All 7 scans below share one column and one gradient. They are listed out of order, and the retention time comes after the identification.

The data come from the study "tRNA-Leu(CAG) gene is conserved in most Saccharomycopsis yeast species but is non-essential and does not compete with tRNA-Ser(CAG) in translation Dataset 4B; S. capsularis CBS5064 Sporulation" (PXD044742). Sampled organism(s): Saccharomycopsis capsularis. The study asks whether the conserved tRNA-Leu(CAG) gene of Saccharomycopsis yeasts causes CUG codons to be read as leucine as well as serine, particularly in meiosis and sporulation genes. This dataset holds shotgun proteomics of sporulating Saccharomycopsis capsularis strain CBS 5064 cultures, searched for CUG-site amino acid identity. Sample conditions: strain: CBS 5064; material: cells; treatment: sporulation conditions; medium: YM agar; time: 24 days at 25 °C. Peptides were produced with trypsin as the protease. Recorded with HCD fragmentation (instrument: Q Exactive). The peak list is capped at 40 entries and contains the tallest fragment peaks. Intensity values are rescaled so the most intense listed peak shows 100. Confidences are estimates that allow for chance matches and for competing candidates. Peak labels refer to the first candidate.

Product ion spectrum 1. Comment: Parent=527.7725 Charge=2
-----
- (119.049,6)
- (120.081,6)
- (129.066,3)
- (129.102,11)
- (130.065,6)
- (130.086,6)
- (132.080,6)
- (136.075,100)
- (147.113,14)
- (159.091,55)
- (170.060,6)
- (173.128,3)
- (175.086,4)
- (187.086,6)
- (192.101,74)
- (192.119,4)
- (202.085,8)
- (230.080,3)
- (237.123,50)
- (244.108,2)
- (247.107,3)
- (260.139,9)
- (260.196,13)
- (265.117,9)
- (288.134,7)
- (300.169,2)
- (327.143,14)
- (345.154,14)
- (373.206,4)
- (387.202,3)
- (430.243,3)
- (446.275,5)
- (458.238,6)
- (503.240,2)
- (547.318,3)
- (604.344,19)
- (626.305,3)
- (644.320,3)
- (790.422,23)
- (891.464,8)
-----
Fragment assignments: 147.113 -> y1, 260.196 -> y2, 446.275 -> y3, 547.318 -> y4, 604.344 -> y5, 790.422 -> y6, 891.464 -> y7, 265.117 -> b2, 129.102 -> y1-H2O, 130.086 -> y1-NH3, 387.202 -> y6-NH3²⁺, 247.107 -> b2-H2O, 237.123 -> a2, 244.108 -> int(WG), 260.139 -> int(TW-CO), 288.134 -> int(TW), 300.169 -> int(WL), 327.143 -> int(TWG-H2O), 345.154 -> int(TWG), 458.238 -> int(GTWL), 136.075 -> Imm-Y, 159.091 -> Imm-W
Sequence: YTWGTWLK, almost certain, 99%
Elution time: 106.6 minutes

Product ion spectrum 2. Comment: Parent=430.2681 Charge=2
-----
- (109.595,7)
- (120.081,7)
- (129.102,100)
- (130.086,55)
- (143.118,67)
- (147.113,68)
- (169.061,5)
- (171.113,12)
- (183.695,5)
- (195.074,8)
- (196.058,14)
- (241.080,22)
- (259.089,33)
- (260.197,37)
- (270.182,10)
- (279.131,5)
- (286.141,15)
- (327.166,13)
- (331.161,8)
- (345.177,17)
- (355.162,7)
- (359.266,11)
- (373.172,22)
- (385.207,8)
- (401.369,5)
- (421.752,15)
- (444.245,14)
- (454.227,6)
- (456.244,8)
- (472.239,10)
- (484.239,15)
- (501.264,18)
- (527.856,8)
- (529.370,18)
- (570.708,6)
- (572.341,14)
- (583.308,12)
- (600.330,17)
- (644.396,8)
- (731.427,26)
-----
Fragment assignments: 147.113 -> y1, 260.197 -> y2, 359.266 -> y3, 529.370 -> y5, 644.396 -> y6, 731.427 -> y7, 331.161 -> b3, 501.264 -> b5, 600.330 -> b6, 129.102 -> y1-H2O, 130.086 -> y1-NH3, 484.239 -> b5-NH3, 583.308 -> b6-NH3, 572.341 -> a6, 421.752 -> precursor-NH3²⁺, 143.118 -> int(GI-CO), 171.113 -> int(GI), 270.182 -> int(GIV), 286.141 -> int(DGI), 373.172 -> int(SDGI), 385.207 -> int(DGIV)
Sequence: KSDGIVIK, almost certain, 99%
Elution time: 18.2 minutes

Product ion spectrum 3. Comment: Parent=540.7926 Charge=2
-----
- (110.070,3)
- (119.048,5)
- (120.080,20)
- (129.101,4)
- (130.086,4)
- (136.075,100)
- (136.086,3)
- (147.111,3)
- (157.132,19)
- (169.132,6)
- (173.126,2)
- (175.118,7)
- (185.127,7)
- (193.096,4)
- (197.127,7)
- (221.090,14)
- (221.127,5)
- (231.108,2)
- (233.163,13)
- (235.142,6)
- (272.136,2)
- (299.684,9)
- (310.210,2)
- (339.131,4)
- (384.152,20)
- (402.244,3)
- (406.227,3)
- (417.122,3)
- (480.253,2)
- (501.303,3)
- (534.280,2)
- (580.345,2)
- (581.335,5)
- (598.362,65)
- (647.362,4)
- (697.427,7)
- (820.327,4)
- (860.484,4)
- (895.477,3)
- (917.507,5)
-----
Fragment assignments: 175.118 -> y1, 402.244 -> y3, 598.362 -> y5, 299.684 -> y5²⁺, 697.427 -> y6, 860.484 -> y7, 917.507 -> y8, 221.090 -> b2, 384.152 -> b3, 272.136 -> y2-NH3, 581.335 -> y5-NH3, 193.096 -> a2, 169.132 -> int(VP-CO), 197.127 -> int(VP), 310.210 -> int(PVI), 136.075 -> Imm-Y
Sequence: YGYVPVINR, almost certain, 99%
Elution time: 72.5 minutes

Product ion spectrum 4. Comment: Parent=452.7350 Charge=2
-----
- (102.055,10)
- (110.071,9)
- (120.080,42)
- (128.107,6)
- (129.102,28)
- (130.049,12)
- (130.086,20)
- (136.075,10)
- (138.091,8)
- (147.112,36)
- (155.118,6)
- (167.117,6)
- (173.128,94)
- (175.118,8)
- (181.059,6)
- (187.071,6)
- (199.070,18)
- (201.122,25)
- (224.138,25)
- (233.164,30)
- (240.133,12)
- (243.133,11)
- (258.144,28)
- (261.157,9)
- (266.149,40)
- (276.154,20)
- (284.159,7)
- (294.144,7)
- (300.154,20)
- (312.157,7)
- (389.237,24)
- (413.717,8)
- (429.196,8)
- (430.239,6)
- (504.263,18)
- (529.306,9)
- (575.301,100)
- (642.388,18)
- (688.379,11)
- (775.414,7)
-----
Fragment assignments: 147.112 -> y1, 276.154 -> y2, 389.237 -> y3, 504.263 -> y4, 575.301 -> y5, 688.379 -> y6, 775.414 -> y7, 130.049 -> b1, 129.102 -> y1-H2O, 130.086 -> y1-NH3, 258.144 -> y2-H2O, 199.070 -> b2-H2O, 312.157 -> b3-H2O, 102.055 -> a1, 173.128 -> int(SI-CO), 187.071 -> int(AD), 201.122 -> int(SI), 243.133 -> int(LE), 300.154 -> int(IAD), 429.196 -> int(ADLE)
Sequence: (+42.01)-SSIADLEK, almost certain, 99%
Elution time: 71.2 minutes

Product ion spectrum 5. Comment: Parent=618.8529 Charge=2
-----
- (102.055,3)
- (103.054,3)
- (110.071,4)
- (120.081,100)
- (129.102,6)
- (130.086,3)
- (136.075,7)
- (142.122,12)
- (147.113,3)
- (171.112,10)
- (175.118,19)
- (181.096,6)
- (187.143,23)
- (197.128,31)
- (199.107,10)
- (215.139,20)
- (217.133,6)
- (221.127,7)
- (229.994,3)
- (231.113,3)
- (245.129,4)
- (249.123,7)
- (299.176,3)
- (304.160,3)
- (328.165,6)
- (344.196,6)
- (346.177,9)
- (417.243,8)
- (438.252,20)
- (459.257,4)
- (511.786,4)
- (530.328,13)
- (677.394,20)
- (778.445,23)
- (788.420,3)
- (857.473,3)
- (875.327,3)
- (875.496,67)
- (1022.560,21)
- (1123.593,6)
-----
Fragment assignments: 175.118 -> y1, 304.160 -> y2, 417.243 -> y3, 530.328 -> y4, 677.394 -> y5, 778.445 -> y6, 875.496 -> y7, 438.252 -> y7²⁺, 1022.560 -> y8, 511.786 -> y8²⁺, 215.139 -> b2, 459.257 -> b4, 197.128 -> b2-H2O, 344.196 -> b3-H2O, 187.143 -> a2, 171.112 -> int(PT-CO), 181.096 -> int(PT-H2O), 199.107 -> int(PT), 217.133 -> int(FP-CO), 221.127 -> int(TF-CO), 231.113 -> int(TF-H2O), 245.129 -> int(FP), 249.123 -> int(TF), 328.165 -> int(TFP-H2O), 346.177 -> int(TFP), 102.055 -> Imm-E, 120.081 -> Imm-F
Sequence: ITFPTFILER, almost certain, 99%
Elution time: 135.4 minutes

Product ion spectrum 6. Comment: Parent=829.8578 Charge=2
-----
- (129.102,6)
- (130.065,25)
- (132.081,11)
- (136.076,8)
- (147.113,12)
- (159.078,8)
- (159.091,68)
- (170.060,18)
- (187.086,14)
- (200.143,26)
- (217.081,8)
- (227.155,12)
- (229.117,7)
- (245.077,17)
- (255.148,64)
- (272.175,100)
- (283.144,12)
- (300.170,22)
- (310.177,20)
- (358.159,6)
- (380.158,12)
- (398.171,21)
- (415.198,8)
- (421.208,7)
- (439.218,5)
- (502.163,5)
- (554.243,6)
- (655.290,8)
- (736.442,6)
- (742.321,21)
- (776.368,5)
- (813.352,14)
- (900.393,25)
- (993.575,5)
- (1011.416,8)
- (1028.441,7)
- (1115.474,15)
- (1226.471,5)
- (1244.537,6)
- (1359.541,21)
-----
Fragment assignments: 147.113 -> y1, 310.177 -> y2, 439.218 -> y3, 554.243 -> y4, 655.290 -> y5, 742.321 -> y6, 813.352 -> y7, 900.393 -> y8, 1028.441 -> y9, 1115.474 -> y10, 1244.537 -> y11, 1359.541 -> y12, 300.170 -> b2, 415.198 -> b3, 129.102 -> y1-H2O, 421.208 -> y3-H2O, 1011.416 -> y9-NH3, 272.175 -> a2, 217.081 -> int(ES), 229.117 -> int(LD), 245.077 -> int(DE), 358.159 -> int(LDE), 136.076 -> Imm-Y, 159.091 -> Imm-W
Sequence: WLDESQSASTDEYK, almost certain, 99%
Elution time: 63.8 minutes

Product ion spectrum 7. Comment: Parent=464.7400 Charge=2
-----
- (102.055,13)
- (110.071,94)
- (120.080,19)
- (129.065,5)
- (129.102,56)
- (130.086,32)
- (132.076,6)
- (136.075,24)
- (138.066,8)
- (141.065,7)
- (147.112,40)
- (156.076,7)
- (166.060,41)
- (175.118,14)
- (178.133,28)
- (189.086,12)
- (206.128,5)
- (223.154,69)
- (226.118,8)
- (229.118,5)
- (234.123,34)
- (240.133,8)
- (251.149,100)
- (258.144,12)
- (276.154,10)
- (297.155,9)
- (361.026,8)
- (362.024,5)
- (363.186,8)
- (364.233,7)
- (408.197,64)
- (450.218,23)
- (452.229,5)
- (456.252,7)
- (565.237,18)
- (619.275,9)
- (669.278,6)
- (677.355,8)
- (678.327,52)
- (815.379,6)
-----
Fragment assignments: 147.112 -> y1, 276.154 -> y2, 363.186 -> y3, 450.218 -> y4, 678.327 -> y6, 815.379 -> y7, 408.197 -> y7²⁺, 251.149 -> b2, 364.233 -> b3, 240.133 -> b4²⁺, 129.102 -> y1-H2O, 130.086 -> y1-NH3, 258.144 -> y2-H2O, 223.154 -> a2, 229.118 -> int(LD), 102.055 -> Imm-E, 110.071 -> Imm-H
Sequence: LHLDSSEK, almost certain, 99%
Elution time: 15.7 minutes